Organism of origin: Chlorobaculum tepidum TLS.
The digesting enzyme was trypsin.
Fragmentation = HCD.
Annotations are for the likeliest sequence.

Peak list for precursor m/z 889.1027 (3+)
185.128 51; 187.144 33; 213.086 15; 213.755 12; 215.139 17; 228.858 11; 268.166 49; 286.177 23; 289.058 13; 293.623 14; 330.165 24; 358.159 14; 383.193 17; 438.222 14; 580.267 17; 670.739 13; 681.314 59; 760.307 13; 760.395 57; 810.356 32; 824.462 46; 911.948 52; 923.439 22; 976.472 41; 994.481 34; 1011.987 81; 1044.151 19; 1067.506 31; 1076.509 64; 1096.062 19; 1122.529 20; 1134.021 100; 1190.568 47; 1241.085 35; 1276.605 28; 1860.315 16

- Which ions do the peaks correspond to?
  185.128: b2+, 187.144: TL-CO internal, 215.139: TL internal, 268.166: b3-H2O+, 286.177: b3+, 330.165: TLD internal, 358.159: LDE internal, 580.267: y6+, 681.314: y7+, 760.395: y14++, 810.356: y8+, 911.948: y17++, 923.439: y9+, 976.472: y18++, 994.481: y10+, 1011.987: y19++, 1067.506: y20-H2O++, 1076.509: y20++, 1122.529: y11+, 1134.021: y21++, 1190.568: y22++, 1241.085: y23++, 1276.605: y24++

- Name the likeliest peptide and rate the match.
  LATLDEAESTDRLQQALETSSSSGR
Conf.: confident